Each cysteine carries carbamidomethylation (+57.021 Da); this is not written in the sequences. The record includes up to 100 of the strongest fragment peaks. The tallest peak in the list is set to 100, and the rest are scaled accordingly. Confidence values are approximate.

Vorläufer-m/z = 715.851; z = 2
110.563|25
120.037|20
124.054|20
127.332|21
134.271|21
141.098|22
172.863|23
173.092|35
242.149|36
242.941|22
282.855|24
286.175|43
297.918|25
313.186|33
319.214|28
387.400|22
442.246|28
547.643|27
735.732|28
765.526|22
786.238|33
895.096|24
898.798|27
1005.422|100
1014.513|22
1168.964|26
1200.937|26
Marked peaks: 1005.422: y9, 242.149: b3 +VAA, 313.186: b4 +A
Best hit: VAAALPGMDNTQDK (60%)
Precursor neutral mass: 1429.687 Da

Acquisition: Organism(s): Sparus aurata. Recorded for this sample: material: liver; trial: overcrowding; time: 54 days. Digestion protease: trypsin. MS used: Q Exactive.